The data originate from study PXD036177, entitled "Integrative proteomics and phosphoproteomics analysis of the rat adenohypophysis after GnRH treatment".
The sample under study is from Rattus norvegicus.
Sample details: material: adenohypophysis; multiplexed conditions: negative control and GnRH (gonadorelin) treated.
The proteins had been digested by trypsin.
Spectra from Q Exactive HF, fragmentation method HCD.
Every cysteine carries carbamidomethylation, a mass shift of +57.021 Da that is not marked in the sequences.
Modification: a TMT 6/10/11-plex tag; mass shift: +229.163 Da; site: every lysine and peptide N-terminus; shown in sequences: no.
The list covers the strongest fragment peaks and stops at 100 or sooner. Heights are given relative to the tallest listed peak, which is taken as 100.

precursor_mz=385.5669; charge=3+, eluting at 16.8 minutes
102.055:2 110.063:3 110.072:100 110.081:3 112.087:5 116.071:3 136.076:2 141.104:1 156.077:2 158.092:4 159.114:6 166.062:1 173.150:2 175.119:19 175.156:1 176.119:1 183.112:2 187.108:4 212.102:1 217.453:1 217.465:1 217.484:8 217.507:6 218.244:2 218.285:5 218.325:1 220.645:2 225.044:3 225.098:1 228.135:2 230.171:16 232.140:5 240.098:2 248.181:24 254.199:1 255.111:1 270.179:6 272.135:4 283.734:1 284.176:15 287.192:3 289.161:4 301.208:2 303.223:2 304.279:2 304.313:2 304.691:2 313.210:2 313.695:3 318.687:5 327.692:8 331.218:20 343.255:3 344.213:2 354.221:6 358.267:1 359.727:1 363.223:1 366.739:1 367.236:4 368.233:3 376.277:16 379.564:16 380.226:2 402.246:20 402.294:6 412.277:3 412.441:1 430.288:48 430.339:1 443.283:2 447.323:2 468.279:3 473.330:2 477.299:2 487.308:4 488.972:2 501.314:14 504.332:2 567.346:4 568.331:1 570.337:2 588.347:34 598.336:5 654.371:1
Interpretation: TVHSVINR (toss-up); alternatively TVHSVLNR (long shot)
Leucine and isoleucine cannot be told apart here.
Peaks accounted for for the first candidate: y1+ +R = 175.119, y2+ +N = 289.161, y3+ +I = 402.246, y4+ +V = 501.314, y5+ +S = 588.347, b1+ +T = 331.218, b2+ +V = 430.288, b3+ +H = 567.346, b3++ = 284.176, b4+ +S = 654.371, b4++ = 327.692, y1-NH3+ = 158.092, y2-NH3+ = 272.135, y5-H2O+ = 570.337, b2-H2O+ = 412.277, b4-H2O++ = 318.687, a1+ = 303.223, a2+ = 402.294, precursor-H2O+++ = 379.564, SV-CO internal = 159.114, SV internal = 187.108, HS internal = 225.098, IN internal = 228.135, imm H = 110.072, imm R-NH3 = 112.087, intact tag = 230.171